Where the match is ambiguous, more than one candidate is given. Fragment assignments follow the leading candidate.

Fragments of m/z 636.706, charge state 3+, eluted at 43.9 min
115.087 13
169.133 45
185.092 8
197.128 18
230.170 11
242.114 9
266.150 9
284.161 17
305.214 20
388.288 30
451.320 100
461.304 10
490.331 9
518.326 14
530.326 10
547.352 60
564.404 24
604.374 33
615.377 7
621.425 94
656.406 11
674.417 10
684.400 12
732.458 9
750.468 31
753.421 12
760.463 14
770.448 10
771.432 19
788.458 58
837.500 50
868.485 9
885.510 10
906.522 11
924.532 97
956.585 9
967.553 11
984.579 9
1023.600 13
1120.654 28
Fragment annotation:
ion	m/z
int. PV-CO	169.133
int. PS	185.092
int. PV	197.128
int. GPS	242.114
int. SPV-H2O	266.150
int. SPV	284.161
whole tag	305.214
y1+	451.320
int. K(+304.21)G	490.331
b2-NH3+	530.326
b2+	547.352
y2+	564.404
b3+	604.374
y3+	621.425
int. K(+304.21)GPS	674.417
b4-NH3+	684.400
y4-H2O+	732.458
y4+	750.468
a5+	760.463
b5-H2O+	770.448
b5-NH3+	771.432
b5+	788.458
y5+	837.500
b6-NH3+	868.485
b6+	885.510
y6-H2O+	906.522
y6+	924.532
a7+	956.585
b7-NH3+	967.553
b7+	984.579
y7+	1023.600
y8+	1120.654
Plausible peptides:
1. NK(+304.21)GPSPVSSEGIK(+304.21) (0.99)
Theoretical neutral mass: 1907.0973 Da | Share of listed intensity explained: 89% | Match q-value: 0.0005 | Organism: Rattus norvegicus | Precursor neutral mass: 1907.096 Da | Residues whose order the peaks leave open: N1-K2, P4-S5

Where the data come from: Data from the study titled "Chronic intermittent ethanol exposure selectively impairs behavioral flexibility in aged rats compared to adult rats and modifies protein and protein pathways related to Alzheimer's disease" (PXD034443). The sample derives from Rattus norvegicus. Experimental condition: material: hippocampus; time: young adult (8 weeks old at start); tmt mix: ethanol gavage and water gavage rats; fraction: 1. Digest: trypsin. Analysis was carried out on Q Exactive HF.